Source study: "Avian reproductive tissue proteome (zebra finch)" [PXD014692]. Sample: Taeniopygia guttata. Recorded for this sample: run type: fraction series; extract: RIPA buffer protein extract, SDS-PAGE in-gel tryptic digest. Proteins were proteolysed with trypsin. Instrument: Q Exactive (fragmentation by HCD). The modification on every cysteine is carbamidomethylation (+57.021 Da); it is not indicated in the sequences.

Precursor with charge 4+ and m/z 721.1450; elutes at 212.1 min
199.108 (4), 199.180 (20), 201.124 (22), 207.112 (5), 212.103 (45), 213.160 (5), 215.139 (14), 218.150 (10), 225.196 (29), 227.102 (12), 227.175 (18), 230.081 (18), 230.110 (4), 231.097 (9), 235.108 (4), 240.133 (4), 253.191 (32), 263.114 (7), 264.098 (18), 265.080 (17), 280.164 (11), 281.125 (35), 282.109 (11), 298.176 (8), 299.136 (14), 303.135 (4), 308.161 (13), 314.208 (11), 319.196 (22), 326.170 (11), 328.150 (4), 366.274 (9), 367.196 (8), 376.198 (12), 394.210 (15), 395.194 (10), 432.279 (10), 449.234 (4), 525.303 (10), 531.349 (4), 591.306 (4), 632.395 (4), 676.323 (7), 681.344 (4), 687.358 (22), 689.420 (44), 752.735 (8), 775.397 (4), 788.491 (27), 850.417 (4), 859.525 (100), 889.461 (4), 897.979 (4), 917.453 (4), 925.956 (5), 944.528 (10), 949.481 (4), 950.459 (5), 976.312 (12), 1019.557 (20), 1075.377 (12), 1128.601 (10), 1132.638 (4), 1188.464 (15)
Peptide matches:
  NPSLLTPEVHASLDKFLCAVGTVLTAK | 99%
Theoretical neutral mass: 2880.5419 Da
Bonds covered: 14 of 26
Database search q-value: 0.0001
Protein's organism: Taeniopygia guttata
Precursor neutral mass: 2880.551 Da
Residues the ladder does not order: N1-P2, P7-F16, A26-K27
Ion assignments: 218.150 y2 | 319.196 y3 | 432.279 y4 | 531.349 y5 | 632.395 y6 | 689.420 y7 | 788.491 y8 | 859.525 y9 | 1019.557 y10 | 1132.638 y11 | 1128.601 y21²⁺ | 752.735 y21³⁺ | 212.103 b2 | 299.136 b3 | 525.303 b5 | 201.124 y2-NH3 | 281.125 b3-H2O | 282.109 b3-NH3 | 394.210 b4-H2O | 395.194 b4-NH3 | 199.108 internal TP | 199.180 internal LL-CO | 213.160 internal VL | 215.139 internal LT | 227.102 internal PE | 227.175 internal LL | 280.164 internal PSL-H2O | 298.176 internal PSL | 308.161 internal PEV-H2O | 314.208 internal SLL | 326.170 internal PEV | 328.150 internal TPE